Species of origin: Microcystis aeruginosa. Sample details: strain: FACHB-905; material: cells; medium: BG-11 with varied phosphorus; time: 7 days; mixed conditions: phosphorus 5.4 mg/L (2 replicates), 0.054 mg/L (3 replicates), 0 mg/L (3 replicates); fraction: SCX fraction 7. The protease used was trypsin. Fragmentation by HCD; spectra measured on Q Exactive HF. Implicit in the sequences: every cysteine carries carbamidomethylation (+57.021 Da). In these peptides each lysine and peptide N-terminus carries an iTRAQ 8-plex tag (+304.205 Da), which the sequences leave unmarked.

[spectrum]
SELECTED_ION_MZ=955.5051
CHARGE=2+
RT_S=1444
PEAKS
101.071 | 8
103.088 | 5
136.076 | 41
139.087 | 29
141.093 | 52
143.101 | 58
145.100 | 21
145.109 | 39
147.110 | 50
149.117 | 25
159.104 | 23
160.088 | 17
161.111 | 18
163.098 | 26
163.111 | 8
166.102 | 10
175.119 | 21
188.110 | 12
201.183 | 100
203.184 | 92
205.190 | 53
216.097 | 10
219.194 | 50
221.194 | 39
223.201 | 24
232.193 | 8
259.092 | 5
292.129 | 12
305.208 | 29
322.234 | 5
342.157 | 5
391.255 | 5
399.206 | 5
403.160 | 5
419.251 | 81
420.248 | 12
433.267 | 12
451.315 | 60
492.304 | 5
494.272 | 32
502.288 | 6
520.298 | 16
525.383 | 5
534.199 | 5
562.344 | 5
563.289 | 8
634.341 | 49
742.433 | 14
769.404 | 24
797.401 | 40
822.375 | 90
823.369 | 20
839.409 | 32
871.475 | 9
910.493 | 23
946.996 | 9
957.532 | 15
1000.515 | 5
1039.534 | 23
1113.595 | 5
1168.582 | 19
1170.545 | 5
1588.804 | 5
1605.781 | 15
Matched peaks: 101.071: immonium Q | 136.076: immonium Y | 305.208: cleaved tag | 391.255: a1 | 419.251: b1 | 451.315: y1 | 492.304: a2 | 502.288: b2-H2O | 520.298: b2 | 562.344: y2-NH3 | 634.341: b3 | 742.433: y3 | 769.404: a4 | 797.401: b4 | 871.475: y4 | 910.493: b5 | 946.996: precursor-NH3²⁺ | 1000.515: y5 | 1039.534: b6 | 1113.595: y6
Possible peptides: {"NTNYLEEYQK": "99%"}
Calculated monoisotopic mass: 1909.0043 Da
Cleavages seen: 8 of 9
From protein: Thylakoid-associated protein (MAE_21600, B0JFX7)
Observed mass: 1908.996 Da